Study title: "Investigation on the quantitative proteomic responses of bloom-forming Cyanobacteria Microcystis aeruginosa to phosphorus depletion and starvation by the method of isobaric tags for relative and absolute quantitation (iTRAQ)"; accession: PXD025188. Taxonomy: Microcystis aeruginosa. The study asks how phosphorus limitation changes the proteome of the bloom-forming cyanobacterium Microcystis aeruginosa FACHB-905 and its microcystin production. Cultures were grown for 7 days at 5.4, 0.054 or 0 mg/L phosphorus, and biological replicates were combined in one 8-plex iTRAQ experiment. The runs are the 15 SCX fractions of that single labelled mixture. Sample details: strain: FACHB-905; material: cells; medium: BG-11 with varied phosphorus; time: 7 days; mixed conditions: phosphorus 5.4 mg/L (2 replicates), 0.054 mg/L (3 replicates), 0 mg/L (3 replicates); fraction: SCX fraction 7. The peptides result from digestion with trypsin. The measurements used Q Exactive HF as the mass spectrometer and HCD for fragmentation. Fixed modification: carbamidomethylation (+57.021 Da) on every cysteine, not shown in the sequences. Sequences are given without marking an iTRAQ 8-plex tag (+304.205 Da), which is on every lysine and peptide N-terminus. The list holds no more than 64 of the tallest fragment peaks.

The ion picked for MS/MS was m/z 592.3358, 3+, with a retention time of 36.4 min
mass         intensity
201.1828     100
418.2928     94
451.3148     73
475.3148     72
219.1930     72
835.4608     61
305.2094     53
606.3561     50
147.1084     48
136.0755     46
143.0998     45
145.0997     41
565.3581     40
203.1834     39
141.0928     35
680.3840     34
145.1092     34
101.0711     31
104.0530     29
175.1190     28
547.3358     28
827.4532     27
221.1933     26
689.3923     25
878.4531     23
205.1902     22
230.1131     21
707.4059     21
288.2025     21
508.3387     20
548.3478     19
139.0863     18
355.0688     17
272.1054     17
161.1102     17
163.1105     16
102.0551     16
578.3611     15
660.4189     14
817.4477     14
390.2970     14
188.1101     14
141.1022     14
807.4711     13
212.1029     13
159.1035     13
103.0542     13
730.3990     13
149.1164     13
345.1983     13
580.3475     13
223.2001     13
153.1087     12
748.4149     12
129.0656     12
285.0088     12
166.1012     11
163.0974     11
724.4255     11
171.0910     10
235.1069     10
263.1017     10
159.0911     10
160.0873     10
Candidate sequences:
- LGMTQIFDNK - 99%
Calculated mass: 1773.9909 Da | Precursor error: -3.0 ppm | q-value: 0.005 | Taxon: Microcystis aeruginosa | Observed mass: 1773.986 Da
Fragment matches:
- 451.3148: y1
- 565.3581: y2
- 680.3840: y3
- 827.4532: y4
- 418.2928: b1
- 475.3148: b2
- 606.3561: b3
- 707.4059: b4
- 835.4608: b5
- 689.3923: b4-H2O
- 817.4477: b5-H2O
- 390.2970: a1
- 578.3611: a3
- 807.4711: a5
- 101.0711: immonium Q
- 104.0530: immonium M
- 305.2094: intact tag